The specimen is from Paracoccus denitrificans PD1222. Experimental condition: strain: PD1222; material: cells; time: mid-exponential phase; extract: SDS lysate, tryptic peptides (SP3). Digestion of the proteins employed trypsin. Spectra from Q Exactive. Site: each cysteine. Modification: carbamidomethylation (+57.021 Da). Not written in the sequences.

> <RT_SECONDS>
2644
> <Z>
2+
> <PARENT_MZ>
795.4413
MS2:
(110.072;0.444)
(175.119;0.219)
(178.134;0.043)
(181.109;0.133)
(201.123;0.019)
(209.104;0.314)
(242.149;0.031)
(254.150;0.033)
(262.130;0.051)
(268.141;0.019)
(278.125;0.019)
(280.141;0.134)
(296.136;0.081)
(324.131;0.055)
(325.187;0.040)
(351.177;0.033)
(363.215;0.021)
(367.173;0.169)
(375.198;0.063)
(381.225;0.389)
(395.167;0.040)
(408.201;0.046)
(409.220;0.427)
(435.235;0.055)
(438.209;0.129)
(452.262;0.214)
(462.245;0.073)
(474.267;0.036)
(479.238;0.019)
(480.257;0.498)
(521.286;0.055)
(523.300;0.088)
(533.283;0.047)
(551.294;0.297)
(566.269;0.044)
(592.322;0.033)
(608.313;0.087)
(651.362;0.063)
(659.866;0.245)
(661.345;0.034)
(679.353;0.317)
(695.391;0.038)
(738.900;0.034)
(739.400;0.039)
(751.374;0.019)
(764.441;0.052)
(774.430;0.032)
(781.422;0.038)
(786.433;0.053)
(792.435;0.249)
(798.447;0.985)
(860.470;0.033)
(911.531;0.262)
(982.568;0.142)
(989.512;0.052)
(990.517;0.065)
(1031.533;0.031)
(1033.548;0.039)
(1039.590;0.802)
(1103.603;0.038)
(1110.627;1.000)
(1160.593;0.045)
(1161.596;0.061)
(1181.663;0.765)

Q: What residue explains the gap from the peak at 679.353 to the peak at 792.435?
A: The spacing of 113.082 matches leucine or isoleucine (L/I), whose residue mass is 113.084.

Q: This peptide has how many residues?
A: 16 residues.

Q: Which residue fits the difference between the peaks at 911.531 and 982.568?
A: It works out to 71.037, which fits alanine (A) (residue mass 71.037).

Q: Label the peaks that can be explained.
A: immonium H (110.072), y1 (175.119), int. AH-CO (181.109), b2 (201.123), int. AH (209.104), int. GAI (242.149), b3-H2O (254.150), int. SAH-H2O (278.125), int. AHA (280.141), int. SAH (296.136), int. PVQ (325.187), int. AHAA (351.177), int. SAHA (367.173), y3 (375.198), a4 (381.225), b4 (409.220), a5 (452.262), b5-H2O (462.245), y4 (474.267), b5 (480.257), a6 (523.300), b6-H2O (533.283), b6 (551.294), b7 (608.313), a8 (651.362), y13++ (659.866), b8-H2O (661.345), b8 (679.353), y14++ (695.391), y15++ (738.900), y15++ iso1 (739.400), a9 (764.441), b9-H2O (774.430), y7-NH3 (781.422), precursor-H2O++ (786.433), b9 (792.435), y7 (798.447), y8 (911.531), y9 (982.568), y10 (1039.590), y11 (1110.627), y12 (1181.663)

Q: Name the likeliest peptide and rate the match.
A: ISAHAAGAIPVQVAER
Match probability: 99%

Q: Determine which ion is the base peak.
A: The peak at m/z 1110.627 is y11: the last 11 residues (AGAIPVQVAER), charge 1+.

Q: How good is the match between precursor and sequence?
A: By calculation the m/z is 795.4415, which means an error of -0.3 ppm.

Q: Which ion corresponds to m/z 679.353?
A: Assignment for m/z 679.353: b8, i.e. the first 8 residues (ISAHAAGA), charge 1+.

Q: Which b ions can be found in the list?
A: b2, b4, b5, b6, b7, b8 and b9.